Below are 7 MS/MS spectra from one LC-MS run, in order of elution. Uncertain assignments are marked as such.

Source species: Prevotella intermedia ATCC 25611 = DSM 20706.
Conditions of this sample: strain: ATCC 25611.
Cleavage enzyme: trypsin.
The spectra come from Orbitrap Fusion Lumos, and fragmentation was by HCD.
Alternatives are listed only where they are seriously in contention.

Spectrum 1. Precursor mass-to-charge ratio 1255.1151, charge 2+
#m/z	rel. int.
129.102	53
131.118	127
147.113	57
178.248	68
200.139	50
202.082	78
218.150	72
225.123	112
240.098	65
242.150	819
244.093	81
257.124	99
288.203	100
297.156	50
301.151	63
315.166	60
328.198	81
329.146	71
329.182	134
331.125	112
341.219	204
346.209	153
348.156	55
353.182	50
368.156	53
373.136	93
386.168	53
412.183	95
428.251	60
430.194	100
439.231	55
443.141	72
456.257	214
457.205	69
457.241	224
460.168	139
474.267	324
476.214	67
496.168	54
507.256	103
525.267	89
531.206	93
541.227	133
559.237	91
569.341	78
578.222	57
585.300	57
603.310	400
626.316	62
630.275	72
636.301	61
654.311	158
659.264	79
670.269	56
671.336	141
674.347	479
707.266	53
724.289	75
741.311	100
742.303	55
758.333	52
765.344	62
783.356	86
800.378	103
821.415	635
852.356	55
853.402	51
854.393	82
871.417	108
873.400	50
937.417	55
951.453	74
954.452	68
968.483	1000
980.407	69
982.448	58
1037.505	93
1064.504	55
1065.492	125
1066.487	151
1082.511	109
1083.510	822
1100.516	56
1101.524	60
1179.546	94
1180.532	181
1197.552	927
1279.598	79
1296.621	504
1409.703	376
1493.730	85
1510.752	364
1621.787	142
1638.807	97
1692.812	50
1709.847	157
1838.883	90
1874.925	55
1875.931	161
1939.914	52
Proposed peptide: LQVSNEEAQTLVNN[Deamidated]FFAEQQAK 95%
Calculated mass: 2508.2132 Da | Explained intensity: 81% | Backbone bonds with an ion: 19 of 21 | Stretches of unproven order: L1-Q2, N5-E6
Explained peaks: y1-H2O (129.10) | y1 (147.11) | y2-H2O (200.14) | internal-SN (202.08) | y2 (218.15) | b2-NH3 (225.12) | b2 (242.15) | internal-NE (244.09) | internal-QQ (257.12) | internal-QVS-H2O (297.16) | internal-VSN (301.15) | internal-QVS (315.17) | y3-H2O (328.20) | internal-EAQ (329.15) | y3-NH3 (329.18) | internal-SNE (331.13) | b3 (341.22) | y3 (346.21) | internal-FAE (348.16) | internal-EQQ-H2O (368.16) | internal-NEE (373.14) | internal-EQQ (386.17) | b4 (428.25) | internal-VSNE (430.19) | y4-H2O (456.26) | internal-AEQQ (457.21) | y4-NH3 (457.24) | internal-SNEE (460.17) | y4 (474.27) | internal-VNN[Deamidated]F (476.21) | b5-NH3 (525.27) | y5-H2O (585.30) | y5 (603.31) | b6-NH3 (654.31) | b6 (671.34) | y6 (674.35) | b7-NH3 (783.36) | b7 (800.38) | y7 (821.42) | b8-H2O (853.40) | b8-NH3 (854.39) | b8 (871.42) | y8-NH3 (951.45) | y8 (968.48) | b9-NH3 (982.45) | y9-H2O (1065.49) | y9-NH3 (1066.49) | b10-H2O (1082.51) | y9 (1083.51) | b10 (1100.52) | b10 iso1 (1101.52) | y10-H2O (1179.55) | y10-NH3 (1180.53) | y10 (1197.55) | y11-NH3 (1279.60) | y11 (1296.62) | y12 (1409.70) | y13-NH3 (1493.73) | y13 (1510.75) | y14-NH3 (1621.79) | y14 (1638.81) | y15-NH3 (1692.81) | y15 (1709.85) | y16 (1838.88)

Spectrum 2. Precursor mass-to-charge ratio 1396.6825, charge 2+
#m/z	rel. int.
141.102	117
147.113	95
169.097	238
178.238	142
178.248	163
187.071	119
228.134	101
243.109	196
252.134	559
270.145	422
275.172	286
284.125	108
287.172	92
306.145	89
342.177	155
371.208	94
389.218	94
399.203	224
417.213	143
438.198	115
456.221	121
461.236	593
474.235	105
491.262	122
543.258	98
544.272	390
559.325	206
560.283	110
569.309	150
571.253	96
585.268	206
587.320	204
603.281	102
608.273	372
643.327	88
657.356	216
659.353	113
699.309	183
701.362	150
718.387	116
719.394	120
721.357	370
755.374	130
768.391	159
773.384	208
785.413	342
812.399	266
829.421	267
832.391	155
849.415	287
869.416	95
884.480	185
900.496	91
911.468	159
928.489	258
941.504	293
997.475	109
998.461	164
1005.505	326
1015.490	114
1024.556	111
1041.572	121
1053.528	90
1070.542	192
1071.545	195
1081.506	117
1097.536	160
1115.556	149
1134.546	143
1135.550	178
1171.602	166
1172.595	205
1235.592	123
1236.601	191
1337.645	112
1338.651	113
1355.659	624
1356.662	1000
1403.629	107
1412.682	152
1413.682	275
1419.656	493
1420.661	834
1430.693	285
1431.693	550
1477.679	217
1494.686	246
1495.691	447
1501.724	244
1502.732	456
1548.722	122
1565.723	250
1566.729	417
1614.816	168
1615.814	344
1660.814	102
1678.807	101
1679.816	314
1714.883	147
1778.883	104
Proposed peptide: GEPATFGLNQVIAGWTEGVQLM[Dioxidation]GEGAK 20%; else GEPATFGLNQVIAGW[Dioxidation]TEGVQLMGEGAK 15%
Positional isomers that this scan does not fully resolve.
Explained peaks (first sequence): y1 (147.11) | b2 (187.07) | internal-PAT-H2O (252.13) | internal-PAT (270.15) | y3 (275.17) | b3 (284.13) | internal-TFG (306.15) | internal-NQV (342.18) | internal-PATF (417.21) | b5-H2O (438.20) | y5 (461.24) | internal-PATFG (474.24) | b6-H2O (585.27) | internal-PATFGL (587.32) | b6 (603.28) | b8-H2O (755.37) | b8 (773.38) | b9-H2O (869.42) | b10-H2O (997.48) | b10-NH3 (998.46) | b10 (1015.49) | b11-NH3 (1097.54) | b14-NH3 (1338.65) | y13-H2O (1419.66) | y13-NH3 (1420.66) | y14-NH3 (1477.68) | y14 (1494.69) | y15-NH3 (1548.72) | y15 (1565.72) | y15 iso1 (1566.73) | y16-H2O (1660.81) | y16 (1678.81)

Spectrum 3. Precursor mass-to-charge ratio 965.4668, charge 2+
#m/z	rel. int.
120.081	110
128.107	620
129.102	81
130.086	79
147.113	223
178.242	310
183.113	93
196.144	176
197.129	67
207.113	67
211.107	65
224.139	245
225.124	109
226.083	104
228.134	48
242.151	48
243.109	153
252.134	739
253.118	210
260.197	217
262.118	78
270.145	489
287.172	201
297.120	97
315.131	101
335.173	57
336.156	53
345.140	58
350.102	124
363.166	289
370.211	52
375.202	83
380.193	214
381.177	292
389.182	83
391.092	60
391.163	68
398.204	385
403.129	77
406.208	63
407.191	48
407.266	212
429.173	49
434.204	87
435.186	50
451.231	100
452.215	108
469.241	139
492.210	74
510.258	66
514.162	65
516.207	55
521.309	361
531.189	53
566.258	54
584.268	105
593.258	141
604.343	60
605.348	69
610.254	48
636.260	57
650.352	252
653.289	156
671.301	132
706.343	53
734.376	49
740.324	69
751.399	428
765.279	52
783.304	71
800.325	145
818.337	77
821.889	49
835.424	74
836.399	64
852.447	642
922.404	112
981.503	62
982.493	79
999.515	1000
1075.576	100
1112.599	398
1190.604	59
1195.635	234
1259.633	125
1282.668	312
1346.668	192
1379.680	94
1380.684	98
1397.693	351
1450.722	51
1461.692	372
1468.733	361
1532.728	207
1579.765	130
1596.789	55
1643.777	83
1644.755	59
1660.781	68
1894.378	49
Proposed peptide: unidentified

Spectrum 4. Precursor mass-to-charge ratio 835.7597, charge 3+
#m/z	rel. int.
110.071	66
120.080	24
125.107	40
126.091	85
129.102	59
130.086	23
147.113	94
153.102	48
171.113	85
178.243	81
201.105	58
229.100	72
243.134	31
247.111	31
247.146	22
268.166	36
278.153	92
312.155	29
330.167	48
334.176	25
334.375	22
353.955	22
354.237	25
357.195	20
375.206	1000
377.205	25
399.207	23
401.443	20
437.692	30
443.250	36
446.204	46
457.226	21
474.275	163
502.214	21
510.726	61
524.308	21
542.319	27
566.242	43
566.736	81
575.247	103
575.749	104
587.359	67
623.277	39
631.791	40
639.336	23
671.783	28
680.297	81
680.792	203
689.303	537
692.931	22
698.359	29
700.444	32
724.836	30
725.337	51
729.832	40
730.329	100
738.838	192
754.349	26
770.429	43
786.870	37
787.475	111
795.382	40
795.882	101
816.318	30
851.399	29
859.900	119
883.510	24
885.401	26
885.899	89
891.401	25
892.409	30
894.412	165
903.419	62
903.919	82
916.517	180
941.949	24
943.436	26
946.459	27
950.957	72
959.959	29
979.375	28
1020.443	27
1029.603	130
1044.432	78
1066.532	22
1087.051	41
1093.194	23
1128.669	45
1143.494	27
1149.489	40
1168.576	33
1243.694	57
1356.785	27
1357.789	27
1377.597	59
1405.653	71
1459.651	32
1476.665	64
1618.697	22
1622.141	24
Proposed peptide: [Acetyl]-KYSTMTHEELDVLESILVPMK 90%
Calculated mass: 2504.2542 Da | Explained intensity: 77% | Backbone bonds with an ion: 17 of 20 | Stretches of unproven order: S3-T6
Explained peaks: H immonium (110.07) | y1-H2O (129.10) | y1-NH3 (130.09) | y1 (147.11) | b1 (171.11) | internal-PM-CO (201.11) | internal-PM (229.10) | internal-EL (243.13) | y2 (278.15) | internal-LES-H2O (312.16) | internal-LES (330.17) | b2 (334.18) | y3-H2O (357.20) | y3 (375.21) | b7-NH3++ (437.69) | internal-LESI (443.25) | b7++ (446.20) | internal-ELDV (457.23) | y4 (474.28) | b8-NH3++ (502.21) | b8++ (510.73) | b9-H2O++ (566.24) | b9-NH3++ (566.74) | b9++ (575.25) | b9++ iso1 (575.75) | y5 (587.36) | b10-NH3++ (623.28) | b10++ (631.79) | b11-H2O++ (680.30) | b11-NH3++ (680.79) | b11++ (689.30) | y6 (700.44) | b12-H2O++ (729.83) | b12-NH3++ (730.33) | b12++ (738.84) | b6 (754.35) | b13-NH3++ (786.87) | y7 (787.48) | b13++ (795.38) | b14++ (859.90) | b7 (891.40) | b15-H2O++ (894.41) | b15++ (903.42) | b15++ iso1 (903.92) | y8 (916.52) | b16-H2O++ (950.96) | b16++ (959.96) | b8 (1020.44) | y9 (1029.60) | y10 (1128.67) | b9 (1149.49) | y11 (1243.69) | y12 (1356.79) | y12 iso1 (1357.79) | b11 (1377.60) | b12-NH3 (1459.65) | b12 (1476.67)

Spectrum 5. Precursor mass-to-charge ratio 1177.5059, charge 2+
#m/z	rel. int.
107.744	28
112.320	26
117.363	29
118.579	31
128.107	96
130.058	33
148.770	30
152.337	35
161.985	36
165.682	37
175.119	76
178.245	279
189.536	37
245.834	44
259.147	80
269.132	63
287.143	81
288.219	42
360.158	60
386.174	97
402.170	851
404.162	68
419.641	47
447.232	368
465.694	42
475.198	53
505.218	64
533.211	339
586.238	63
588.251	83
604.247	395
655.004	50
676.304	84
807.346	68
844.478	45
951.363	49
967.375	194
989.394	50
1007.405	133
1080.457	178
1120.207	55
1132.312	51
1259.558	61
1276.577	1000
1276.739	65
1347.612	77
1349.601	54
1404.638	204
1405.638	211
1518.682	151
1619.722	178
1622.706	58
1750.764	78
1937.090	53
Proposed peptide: [Acetyl]-IMDMAMTNGAPVIC[Carbamidomethyl]MNDSGGAR 90%
Calculated mass: 2352.9993 Da | Explained intensity: 77% | Backbone bonds with an ion: 15 of 21 | Stretches of unproven order: I1-M2, P11-V12, N16-D17, S18-A21
Explained peaks: a1 (128.11) | y1 (175.12) | a2 (259.15) | b2-H2O (269.13) | b2 (287.14) | b3 (402.17) | internal-MTNG (404.16) | y5 (447.23) | a4 (505.22) | b4 (533.21) | b5-H2O (586.24) | b5 (604.25) | y7 (676.30) | y8 (807.35) | y9 (967.38) | b9-H2O (989.39) | b9 (1007.41) | y10 (1080.46) | y12-NH3 (1259.56) | y12 (1276.58) | y13 (1347.61) | y14 (1404.64) | y14 iso1 (1405.64) | y15 (1518.68) | y16 (1619.72) | y17 (1750.76)

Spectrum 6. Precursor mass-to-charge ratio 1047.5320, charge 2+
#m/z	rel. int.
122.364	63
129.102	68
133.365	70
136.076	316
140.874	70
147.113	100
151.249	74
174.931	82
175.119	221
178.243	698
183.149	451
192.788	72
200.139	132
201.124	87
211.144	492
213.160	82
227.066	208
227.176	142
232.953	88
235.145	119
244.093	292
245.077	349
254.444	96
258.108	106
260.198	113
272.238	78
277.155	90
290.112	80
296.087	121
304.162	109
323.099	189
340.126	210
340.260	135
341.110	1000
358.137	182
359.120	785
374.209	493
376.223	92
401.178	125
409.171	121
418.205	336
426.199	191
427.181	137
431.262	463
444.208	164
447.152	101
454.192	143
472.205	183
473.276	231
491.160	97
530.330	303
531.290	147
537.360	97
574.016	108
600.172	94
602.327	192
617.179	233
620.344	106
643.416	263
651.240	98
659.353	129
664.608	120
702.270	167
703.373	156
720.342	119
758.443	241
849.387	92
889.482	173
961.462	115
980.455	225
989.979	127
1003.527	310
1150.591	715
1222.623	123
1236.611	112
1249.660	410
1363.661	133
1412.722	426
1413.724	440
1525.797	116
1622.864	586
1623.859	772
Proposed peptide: EN[Deamidated]NLPIYVFNMDIVGNLK 65%; else ENN[Deamidated]LPIYVFNMDIVGNLK 30%
Positional isomers that this scan does not fully resolve.
Explained peaks (first sequence): y1-H2O (129.10) | Y immonium (136.08) | y1 (147.11) | internal-LP-CO (183.15) | internal-LP (211.14) | internal-IV (213.16) | b2-H2O (227.07) | b2 (245.08) | y2 (260.20) | internal-IY (277.16) | b3-H2O (341.11) | b3 (359.12) | internal-PIY (374.21) | internal-IYV (376.22) | y4 (431.26) | a4 (444.21) | b4-H2O (454.19) | b4 (472.21) | internal-PIYV (473.28) | y5 (530.33) | internal-PIYVF (620.34) | y6 (643.42) | y7 (758.44) | y8 (889.48) | y9 (1003.53) | y10 (1150.59) | y11 (1249.66) | y12 (1412.72) | y12 iso1 (1413.72) | y13 (1525.80) | y14 (1622.86) | y14 iso1 (1623.86)

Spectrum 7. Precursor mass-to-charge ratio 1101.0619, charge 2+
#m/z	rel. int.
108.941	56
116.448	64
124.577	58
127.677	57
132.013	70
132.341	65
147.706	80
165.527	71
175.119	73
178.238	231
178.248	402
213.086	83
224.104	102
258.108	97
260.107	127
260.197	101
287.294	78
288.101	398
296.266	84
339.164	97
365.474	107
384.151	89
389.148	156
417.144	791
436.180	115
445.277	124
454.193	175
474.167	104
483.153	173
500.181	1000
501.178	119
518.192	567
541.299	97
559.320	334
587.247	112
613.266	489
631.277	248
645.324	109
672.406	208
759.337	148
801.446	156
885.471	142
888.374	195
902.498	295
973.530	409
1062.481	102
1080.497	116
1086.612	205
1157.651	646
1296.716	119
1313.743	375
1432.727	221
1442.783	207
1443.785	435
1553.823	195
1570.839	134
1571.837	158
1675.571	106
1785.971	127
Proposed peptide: [Delta:H(2)C(2)]-M[Oxidation]NETLQEGVALATEINNALK 90%
Calculated mass: 2200.1045 Da | Explained intensity: 69% | Backbone bonds with an ion: 15 of 19 | Stretches of unproven order: M1-N2, G8-V9, N17-A18, L19-K20
Explained peaks: b2-CH4SO (224.10) | internal-QE (258.11) | a2 (260.11) | y2 (260.20) | b2 (288.10) | a3 (389.15) | b3 (417.14) | y4 (445.28) | b4-CH4SO (454.19) | b4-H2O (500.18) | b4 (518.19) | y5 (559.32) | b5-H2O (613.27) | b5 (631.28) | y6 (672.41) | b6 (759.34) | y7 (801.45) | y8-NH3 (885.47) | b7 (888.37) | y8 (902.50) | y9 (973.53) | y10 (1086.61) | y11 (1157.65) | y13-NH3 (1296.72) | y13 (1313.74) | y14 (1442.78) | y15-NH3 (1553.82) | y15 (1570.84) | y15 iso1 (1571.84)